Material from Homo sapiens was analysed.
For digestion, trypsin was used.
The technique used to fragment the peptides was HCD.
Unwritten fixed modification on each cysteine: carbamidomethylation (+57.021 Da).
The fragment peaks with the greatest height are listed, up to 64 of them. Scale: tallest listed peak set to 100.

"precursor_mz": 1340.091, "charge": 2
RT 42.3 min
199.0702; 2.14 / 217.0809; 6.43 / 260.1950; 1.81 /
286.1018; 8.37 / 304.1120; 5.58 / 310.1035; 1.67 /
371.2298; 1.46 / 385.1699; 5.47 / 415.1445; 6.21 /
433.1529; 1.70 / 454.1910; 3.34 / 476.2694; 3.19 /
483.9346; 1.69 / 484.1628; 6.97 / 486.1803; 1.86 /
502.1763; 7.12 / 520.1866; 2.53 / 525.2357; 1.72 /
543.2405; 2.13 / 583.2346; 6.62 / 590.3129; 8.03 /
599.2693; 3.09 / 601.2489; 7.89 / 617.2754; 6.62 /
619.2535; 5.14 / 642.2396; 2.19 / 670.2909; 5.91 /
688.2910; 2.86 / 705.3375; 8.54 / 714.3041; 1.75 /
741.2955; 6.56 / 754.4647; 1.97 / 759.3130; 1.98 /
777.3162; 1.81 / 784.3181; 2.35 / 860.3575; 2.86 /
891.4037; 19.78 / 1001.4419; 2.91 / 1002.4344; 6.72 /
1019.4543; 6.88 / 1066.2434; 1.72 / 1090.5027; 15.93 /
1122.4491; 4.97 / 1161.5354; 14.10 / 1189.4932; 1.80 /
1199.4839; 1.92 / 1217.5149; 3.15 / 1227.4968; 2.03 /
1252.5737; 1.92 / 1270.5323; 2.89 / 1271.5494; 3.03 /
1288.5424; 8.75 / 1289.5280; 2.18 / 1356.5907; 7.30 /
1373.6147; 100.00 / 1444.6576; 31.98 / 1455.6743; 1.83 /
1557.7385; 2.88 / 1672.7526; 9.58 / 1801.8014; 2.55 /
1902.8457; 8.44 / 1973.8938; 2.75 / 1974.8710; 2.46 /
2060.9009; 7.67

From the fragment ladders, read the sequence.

The precursor has m/z 1340.091 and charge 2+, which gives a neutral mass of 2678.167 Da.

Start at 19.018 (water plus a proton) and follow the y series from the C-terminus:
y2 260.1950: +241.1772 = possibly K + L/I (order not shown)
y4 476.2694: +216.0744 = possibly D + T, or E + S (order not shown)
y5 590.3129: +114.0435 = N
y6 705.3375: +115.0246 = D
y(n) 891.4037: +186.0662 = possibly W, or A + D, or E + G (order not shown)
y(n) 1019.4543: +128.0506 = Q
y(n) 1090.5027: +71.0484 = A
y(n) 1161.5354: +71.0327 = A
y(n) 1373.6147: +212.0793 = possibly D + P (order not shown)
y(n) 1444.6576: +71.0429 = A
y(n) 1557.7385: +113.0809 = L/I
y(n) 1672.7526: +115.0141 = D
y(n) 1801.8014: +129.0488 = E
y(n) 1902.8457: +101.0443 = T
y(n) 1973.8938: +71.0481 = A
Gap between the last y ion and the whole peptide (MH+): 705.28 = an open gap

b series, read from the N-terminus, starting from a proton (1.007):
b2 217.0809: +216.0736 = possibly D + T, or E + S (order not shown)
b3 304.1120: +87.0311 = S
b4 433.1529: +129.0409 = E
b5 520.1866: +87.0337 = S
b6 619.2535: +99.0669 = V
b8 777.3162: +158.0627 = possibly A + S, or G + T (order not shown)
b(n) 1122.4491: +345.1329 = an open gap

Between the cleavages of b 619.2535 and y 1973.8938, by the precursor mass: 87.03 = S

Putting the steps together: [gap 216.0736]SESVSATEDLA[gap 212.0793]AAQ[gap 186.0662]DN[gap 216.0744][gap 241.1772]. This is not a full sequence. Read L as L or I.

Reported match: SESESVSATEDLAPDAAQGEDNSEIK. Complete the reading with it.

SE weighs 216.075, for the gap of 216.0736.
PD weighs 212.080, for the gap of 212.0793.
GE weighs 186.064, for the gap of 186.0662.
SE weighs 216.075, for the gap of 216.0744.
IK weighs 241.179, for the gap of 241.1772.
The peptide's calculated mass is 2678.168 Da.

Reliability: 99%
Fragment ions:
y2	260.1950
y4	476.2694
y5	590.3129
y6	705.3375
y8	891.4037
y9	1019.4543
y10	1090.5027
y11	1161.5354
y13	1373.6147
y14	1444.6576
y15	1557.7385
y16	1672.7526
y17	1801.8014
y18	1902.8457
y19	1973.8938
y20	2060.9009
b2	217.0809
b3	304.1120
b4	433.1529
b5	520.1866
b6	619.2535
b8	777.3162
b11	1122.4491
y3-18	371.2298
y9-18	1001.4419
y9-17	1002.4344
y13-17	1356.5907
y14-17^2	714.3041
b2-18	199.0702
b3-18	286.1018
b4-18	415.1445
b5-18	502.1763
b6-18	601.2489
b8-18	759.3130
b9-18	860.3575
b12-18	1217.5149
b13-18	1288.5424